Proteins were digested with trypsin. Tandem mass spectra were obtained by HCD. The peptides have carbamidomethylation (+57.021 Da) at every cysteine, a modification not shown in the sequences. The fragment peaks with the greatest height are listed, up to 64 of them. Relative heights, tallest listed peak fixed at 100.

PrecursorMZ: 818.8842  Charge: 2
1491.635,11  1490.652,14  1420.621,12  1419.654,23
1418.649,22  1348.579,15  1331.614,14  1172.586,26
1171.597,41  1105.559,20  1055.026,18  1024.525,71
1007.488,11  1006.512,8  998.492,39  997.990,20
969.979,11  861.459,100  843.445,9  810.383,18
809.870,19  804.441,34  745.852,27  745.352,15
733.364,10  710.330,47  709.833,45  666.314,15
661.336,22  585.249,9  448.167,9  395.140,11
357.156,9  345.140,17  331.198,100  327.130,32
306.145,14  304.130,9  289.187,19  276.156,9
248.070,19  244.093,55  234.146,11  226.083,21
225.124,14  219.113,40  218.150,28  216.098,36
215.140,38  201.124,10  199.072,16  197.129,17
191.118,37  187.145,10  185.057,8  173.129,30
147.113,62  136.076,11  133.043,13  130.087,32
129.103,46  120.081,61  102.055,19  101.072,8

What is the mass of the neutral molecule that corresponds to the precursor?
That works out to 1635.754 Da: (m/z − 1.00728) × 2.

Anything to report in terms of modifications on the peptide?
No reportable modification.

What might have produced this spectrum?
FASCFYGPFRDAAK
Chance of being right: 99%

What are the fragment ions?
120.08 Imm-F; 129.10 y(1)-H2O; 130.09 y(1)-NH3; 133.04 Imm-C(cam); 136.08 Imm-Y; 147.11 y(1); 191.12 a(2); 201.12 y(2)-NH3; 218.15 y(2); 219.11 b(2); 248.07 internal SC; 289.19 y(3); 306.15 b(3); 395.14 internal SCF; 448.17 b(4)-H2O; 666.31 y(11)^2; 709.83 y(12)^2; 710.33 y(12)^2+i; 745.35 y(13)^2; 745.85 y(13)^2+i; 804.44 y(7); 843.45 y(8)-H2O; 861.46 y(8); 1006.51 y(9)-H2O; 1007.49 y(9)-NH3; 1024.53 y(9); 1171.60 y(10); 1331.61 y(11); 1348.58 b(11); 1418.65 y(12); 1419.65 y(12)+i; 1490.65 b(13)

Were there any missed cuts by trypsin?
1: after R10.

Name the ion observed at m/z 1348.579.
What appears at m/z 1348.579 is b(11), namely the first 11 residues (FASCFYGPFRD), charge 1+.

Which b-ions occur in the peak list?
b2, b3, b11 and b13.